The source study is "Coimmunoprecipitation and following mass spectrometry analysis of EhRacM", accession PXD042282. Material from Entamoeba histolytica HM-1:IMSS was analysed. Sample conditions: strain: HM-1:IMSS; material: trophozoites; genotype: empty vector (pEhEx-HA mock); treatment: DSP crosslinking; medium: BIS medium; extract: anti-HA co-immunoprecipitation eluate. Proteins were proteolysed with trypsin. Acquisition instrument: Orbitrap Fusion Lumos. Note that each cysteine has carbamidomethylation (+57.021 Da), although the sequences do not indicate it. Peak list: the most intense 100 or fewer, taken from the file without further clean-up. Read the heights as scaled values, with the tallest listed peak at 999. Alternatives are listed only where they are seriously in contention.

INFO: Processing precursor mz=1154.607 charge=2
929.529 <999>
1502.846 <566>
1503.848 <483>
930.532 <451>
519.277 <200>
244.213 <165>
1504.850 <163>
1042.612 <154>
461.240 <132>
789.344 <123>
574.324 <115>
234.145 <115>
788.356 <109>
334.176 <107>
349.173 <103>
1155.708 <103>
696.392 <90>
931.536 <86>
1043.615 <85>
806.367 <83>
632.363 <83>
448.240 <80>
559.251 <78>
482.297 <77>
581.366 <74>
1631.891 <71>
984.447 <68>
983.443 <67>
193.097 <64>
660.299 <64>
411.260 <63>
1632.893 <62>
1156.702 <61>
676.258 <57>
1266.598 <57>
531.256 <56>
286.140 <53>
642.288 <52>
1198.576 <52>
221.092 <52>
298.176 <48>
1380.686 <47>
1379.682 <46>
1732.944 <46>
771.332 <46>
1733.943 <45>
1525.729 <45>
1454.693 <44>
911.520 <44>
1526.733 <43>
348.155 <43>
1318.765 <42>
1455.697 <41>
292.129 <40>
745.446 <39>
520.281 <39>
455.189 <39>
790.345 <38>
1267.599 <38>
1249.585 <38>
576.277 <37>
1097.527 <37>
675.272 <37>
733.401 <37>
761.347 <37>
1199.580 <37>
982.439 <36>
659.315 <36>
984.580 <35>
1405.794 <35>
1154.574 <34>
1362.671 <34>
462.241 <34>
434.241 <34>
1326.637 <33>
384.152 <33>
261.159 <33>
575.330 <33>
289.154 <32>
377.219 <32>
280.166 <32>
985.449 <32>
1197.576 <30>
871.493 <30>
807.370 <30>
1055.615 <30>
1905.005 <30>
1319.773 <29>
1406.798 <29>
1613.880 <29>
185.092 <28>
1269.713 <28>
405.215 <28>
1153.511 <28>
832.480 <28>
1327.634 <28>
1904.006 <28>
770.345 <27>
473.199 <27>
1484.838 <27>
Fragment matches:
* 185.09 = PS internal
* 193.10 = GY-CO internal
* 221.09 = GY internal
* 234.15 = y2+
* 280.17 = IPS-H2O internal
* 286.14 = AVD internal
* 292.13 = GYA internal
* 298.18 = IPS internal
* 334.18 = b3+
* 348.16 = PSY internal
* 349.17 = y3+
* 377.22 = a4+
* 405.22 = b4+
* 411.26 = LIPS internal
* 448.24 = y4+
* 461.24 = PSYL internal
* 462.24 = PSYL internal iso1
* 482.30 = PSLIA internal
* 519.28 = y5+
* 520.28 = y5+ iso1
* 559.25 = b6-NH3+
* 574.32 = PSYLI internal
* 575.33 = PSYLI internal iso1
* 576.28 = b6+
* 581.37 = PSLIAV internal
* 632.36 = y6+
* 659.32 = b7-H2O+
* 660.30 = b7-NH3+
* 745.45 = y7+
* 788.36 = b8-H2O+
* 789.34 = b8-NH3+
* 790.35 = b8-NH3+ iso1
* 806.37 = b8+
* 807.37 = b8+ iso1
* 832.48 = y8+
* 911.52 = y9-H2O+
* 929.53 = y9+
* 930.53 = y9+ iso1
* 931.54 = y9+ iso2
* 1042.61 = y10+
* 1043.62 = y10+ iso1
* 1249.59 = b12-NH3+
* 1266.60 = b12+
* 1267.60 = b12+ iso1
* 1318.77 = y12+
* 1319.77 = y12+ iso1
* 1362.67 = b13-NH3+
* 1379.68 = b13+
* 1380.69 = b13+ iso1
* 1405.79 = y13+
* 1406.80 = y13+ iso1
* 1484.84 = y14-H2O+
* 1502.85 = y14+
* 1503.85 = y14+ iso1
* 1504.85 = y14+ iso2
* 1613.88 = y15-H2O+
* 1631.89 = y15+
* 1632.89 = y15+ iso1
* 1732.94 = y16+
* 1733.94 = y16+ iso1
* 1904.01 = y18+
* 1905.01 = y18+ iso1
Sequence: IGYAGNTEPSYLIPSLIAVDSK
Conf.: 99%
Modifications: none; Theoretical neutral mass: 2307.1998 Da; Matched intensity: 78%; Backbone bonds with an ion: 16 of 21; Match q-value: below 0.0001; Protein: Actin-related protein 3, putative (EHI_198930, C4LWT9); Residues: 18-39